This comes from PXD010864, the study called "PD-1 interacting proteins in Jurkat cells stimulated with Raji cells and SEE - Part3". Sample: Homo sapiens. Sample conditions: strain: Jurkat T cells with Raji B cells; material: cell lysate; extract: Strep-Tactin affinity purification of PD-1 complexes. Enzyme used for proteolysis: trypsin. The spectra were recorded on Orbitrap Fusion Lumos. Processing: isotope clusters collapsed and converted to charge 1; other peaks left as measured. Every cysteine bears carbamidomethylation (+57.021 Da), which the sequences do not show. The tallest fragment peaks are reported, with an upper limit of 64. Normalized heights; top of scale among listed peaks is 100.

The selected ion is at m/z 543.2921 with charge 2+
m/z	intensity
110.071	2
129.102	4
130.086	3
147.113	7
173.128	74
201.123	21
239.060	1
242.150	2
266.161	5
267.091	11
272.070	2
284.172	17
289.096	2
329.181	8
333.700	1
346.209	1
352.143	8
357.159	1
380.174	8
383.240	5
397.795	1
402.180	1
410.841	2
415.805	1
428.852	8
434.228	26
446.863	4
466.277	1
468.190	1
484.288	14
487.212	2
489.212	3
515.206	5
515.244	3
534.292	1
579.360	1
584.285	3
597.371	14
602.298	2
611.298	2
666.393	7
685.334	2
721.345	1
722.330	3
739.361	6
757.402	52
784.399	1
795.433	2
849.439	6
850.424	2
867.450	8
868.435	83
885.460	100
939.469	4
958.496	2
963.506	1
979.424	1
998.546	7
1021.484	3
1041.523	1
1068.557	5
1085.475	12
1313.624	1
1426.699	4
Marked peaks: y_1+ (147.113) | y_2+ (284.172) | y_3+ (383.240) | y_4+ (484.288) | y_5+ (597.371) | y_6+ (757.402) | y_7+ (885.460) | y_8+ (998.546) | b_2+ (201.123) | b_3+ (329.181) | b_4+ (489.212) | b_5+ (602.298) | b_8+ (939.469) | y_1-H2O+ (129.102) | y_1-NH3+ (130.086) | y_2-H2O+ (266.161) | y_4-H2O+ (466.277) | y_5-H2O+ (579.360) | y_7-H2O+ (867.450) | y_7-NH3+ (868.435) | y_7-H2O++ (434.228) | b_5-H2O+ (584.285) | b_6-H2O+ (685.334) | b_7-H2O+ (784.399) | a_2+ (173.128) | parent-H2O++ (534.292) | IQ internal (242.150) | QC internal (289.096) | IQC internal (402.180) | Imm-H (110.071)
Likeliest peptide: SIQCLTVHK, probability 99%
Mods: only the fixed ones
Intensity explained: 80%
Order taken from the database: none